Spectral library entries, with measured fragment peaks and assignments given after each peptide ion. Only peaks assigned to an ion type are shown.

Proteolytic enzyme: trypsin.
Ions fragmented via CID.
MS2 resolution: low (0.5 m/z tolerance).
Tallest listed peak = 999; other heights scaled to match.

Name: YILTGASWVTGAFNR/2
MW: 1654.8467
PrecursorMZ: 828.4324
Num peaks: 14
436.1 584 y3
491.1 300 b4
564.1 834 y5
665.2 959 y6
666.1 430 y6 isotope
690.4 999 y13^2+
764.2 979 y7
765.1 440 y7 isotope
819.2 989 precursor-H2O^2+
874.3 237 b8-H2O
950.2 538 y8
951.2 381 y8 isotope
1037.2 540 y9
1220.3 233 b12
ID confidence: 99%

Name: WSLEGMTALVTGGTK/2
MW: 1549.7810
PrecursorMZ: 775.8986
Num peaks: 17
362.0 211 y4
463.0 705 y5
464.0 153 y5 isotope
516.1 460 b4
562.1 436 y6
563.2 179 y6 isotope
639.2 405 y13^2+
675.2 608 y7
746.2 463 y8
747.1 203 y8 isotope
766.9 962 precursor-H2O^2+
805.1 186 b7
847.2 688 y9
978.3 312 y10
979.2 141 y10 isotope
1035.3 999 y11
1036.3 509 y11 isotope
ID confidence: 99%

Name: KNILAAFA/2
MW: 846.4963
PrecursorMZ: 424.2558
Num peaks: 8
237.0 314 y2
308.0 209 y3
379.9 999 b7^2+
540.2 162 b5
541.1 69 b5 isotope
611.2 402 b6
758.3 236 b7
759.2 152 b7 isotope
ID confidence: 85%